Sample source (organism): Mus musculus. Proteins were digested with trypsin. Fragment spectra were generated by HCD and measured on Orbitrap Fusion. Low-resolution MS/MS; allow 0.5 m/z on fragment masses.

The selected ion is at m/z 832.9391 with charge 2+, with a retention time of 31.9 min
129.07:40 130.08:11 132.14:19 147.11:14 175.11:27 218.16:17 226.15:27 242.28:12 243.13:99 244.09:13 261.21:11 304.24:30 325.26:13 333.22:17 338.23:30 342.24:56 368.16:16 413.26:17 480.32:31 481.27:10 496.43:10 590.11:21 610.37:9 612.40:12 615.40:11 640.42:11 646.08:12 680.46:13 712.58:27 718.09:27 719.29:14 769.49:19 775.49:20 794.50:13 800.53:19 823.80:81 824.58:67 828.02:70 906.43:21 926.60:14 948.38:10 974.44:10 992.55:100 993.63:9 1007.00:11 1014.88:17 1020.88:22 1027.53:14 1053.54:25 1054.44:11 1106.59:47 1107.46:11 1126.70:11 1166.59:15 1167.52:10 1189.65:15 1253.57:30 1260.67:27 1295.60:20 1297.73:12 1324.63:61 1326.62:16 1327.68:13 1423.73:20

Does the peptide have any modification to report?
No, none to report.

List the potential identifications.
KLKEIFMQVEDER (99%)

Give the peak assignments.
175.11 [y1]; 242.28 [b2]; 304.24 [y2]; 342.24 [a3]; 612.40 [b5]; 712.58 [y11++]; 775.49 [y6]; 823.80 [precursor-H2O++]; 906.43 [y7]; 1053.54 [y8]; 1054.44 [y8 13C]; 1166.59 [y9]; 1167.52 [y9 13C]; 1295.60 [y10]; 1423.73 [y11]

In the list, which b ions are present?
b2 and b5.

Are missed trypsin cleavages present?
2, C-terminal to K1 and K3.

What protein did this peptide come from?
Myosin-10 (Myh10, Q61879), residues 1850 to 1862.

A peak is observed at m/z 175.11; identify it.
At m/z 175.11: y1, corresponding to the last residue (R), charge 1+.